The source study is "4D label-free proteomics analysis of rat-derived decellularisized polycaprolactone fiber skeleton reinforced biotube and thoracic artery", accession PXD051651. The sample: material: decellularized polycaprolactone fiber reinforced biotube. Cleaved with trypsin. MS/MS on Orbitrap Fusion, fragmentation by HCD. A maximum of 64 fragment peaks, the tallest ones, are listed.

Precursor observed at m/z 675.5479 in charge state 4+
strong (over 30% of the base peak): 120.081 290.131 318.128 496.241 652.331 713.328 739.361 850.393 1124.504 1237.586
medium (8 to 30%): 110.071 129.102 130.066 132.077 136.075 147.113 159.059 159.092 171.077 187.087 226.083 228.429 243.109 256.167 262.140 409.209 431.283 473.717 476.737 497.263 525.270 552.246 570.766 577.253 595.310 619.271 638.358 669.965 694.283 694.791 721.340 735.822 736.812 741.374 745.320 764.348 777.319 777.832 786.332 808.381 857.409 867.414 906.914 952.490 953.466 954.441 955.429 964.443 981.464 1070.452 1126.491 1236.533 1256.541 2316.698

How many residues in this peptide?
Length: 23 residues.

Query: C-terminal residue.
Lysine, symbol K.

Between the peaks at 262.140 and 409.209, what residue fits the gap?
The residue mass of phenylalanine (F) is 147.068, which matches the gap of 147.069.

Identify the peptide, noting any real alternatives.
MWFDNQIHEADTTENQSGVSFDK
Reliability: almost certain, 99%

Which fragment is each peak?
147.113 y1+ | 262.140 y2+ | 409.209 y3+ | 496.241 y4+ | 595.310 y5+ | 652.331 y6+ | 739.361 y7+ | 867.414 y8+ | 981.464 y9+ | 318.128 b2+ | 129.102 y1-H2O+ | 850.393 y8-NH3+ | 964.443 y9-NH3+ | 786.332 b13-H2O++ | 290.131 a2+ | 243.109 NQ internal | 110.071 imm(H) | 120.081 imm(F) | 159.092 imm(W)

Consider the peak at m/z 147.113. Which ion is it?
m/z: 147.113 | Ion: y1+ | Description: the last residue (K), charge 1+

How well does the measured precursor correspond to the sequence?
Calculation gives m/z 675.5474, hence an error of +0.7 ppm.

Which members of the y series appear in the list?
y1, y2, y3, y4, y5, y6, y7, y8 and y9.